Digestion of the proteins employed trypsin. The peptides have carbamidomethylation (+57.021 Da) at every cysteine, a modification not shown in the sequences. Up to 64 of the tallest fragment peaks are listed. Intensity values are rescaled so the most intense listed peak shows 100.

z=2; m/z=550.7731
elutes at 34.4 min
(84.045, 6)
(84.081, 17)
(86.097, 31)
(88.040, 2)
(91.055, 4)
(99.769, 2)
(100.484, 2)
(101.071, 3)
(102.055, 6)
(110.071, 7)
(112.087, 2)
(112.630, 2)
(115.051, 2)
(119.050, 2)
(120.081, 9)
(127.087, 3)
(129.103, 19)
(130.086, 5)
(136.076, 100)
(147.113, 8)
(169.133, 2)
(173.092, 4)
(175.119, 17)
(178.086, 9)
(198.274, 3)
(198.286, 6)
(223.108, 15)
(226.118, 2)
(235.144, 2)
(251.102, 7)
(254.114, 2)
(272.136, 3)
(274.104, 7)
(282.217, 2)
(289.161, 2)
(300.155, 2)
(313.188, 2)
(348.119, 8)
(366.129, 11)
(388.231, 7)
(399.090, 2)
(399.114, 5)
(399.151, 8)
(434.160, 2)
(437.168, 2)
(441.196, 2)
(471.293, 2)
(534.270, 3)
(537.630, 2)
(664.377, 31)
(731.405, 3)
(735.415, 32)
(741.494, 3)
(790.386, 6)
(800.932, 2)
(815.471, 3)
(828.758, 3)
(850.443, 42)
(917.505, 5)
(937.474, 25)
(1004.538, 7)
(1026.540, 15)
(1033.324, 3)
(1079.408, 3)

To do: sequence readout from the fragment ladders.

The neutral mass is 1099.532 Da for the 2+ precursor at m/z 550.7731.

y fragments, read from the C-terminus, starting with one water and one proton (19.018):
y1 175.119: +156.101 = R
y2 289.161: +114.042 = N
y3 388.231: +99.070 = V
y5 664.377: +276.146 = a gap that fits L/I + Y (order open)
y6 735.415: +71.038 = A
y7 850.443: +115.028 = D
y8 937.474: +87.031 = S
How far from the last y ion to MH+? 163.06 = Y

Beginning at a proton (1.007), read the b ions from the N-terminus:
b2 251.102: +250.095 = a gap that fits S + Y (order open)
b3 366.129: +115.027 = D
b4 437.168: +71.039 = A

Combined: YSDA<276.146>VNR. These steps give only the mass of each gap.

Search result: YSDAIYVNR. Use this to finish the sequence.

IY weighs 276.147, for the gap of 276.146.
Its calculated mass is 1099.530 Da, and the precursor gives 1099.532.

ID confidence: 99%
Peak assignments: 136.076 -> imm. Y; 850.443 -> y7; 735.415 -> y6; 664.377 -> y5; 86.097 -> imm. L/I; 937.474 -> y8; 175.119 -> y1; 223.108 -> a2; 366.129 -> b3; 348.119 -> b3-H2O; 388.231 -> y3; 274.104 -> internal-SDA; 251.102 -> b2; 272.136 -> y2-NH3; 534.270 -> y4-NH3; 437.168 -> b4; 300.155 -> internal-DAI; 289.161 -> y2; 112.087 -> imm. R-NH3; 88.040 -> imm. D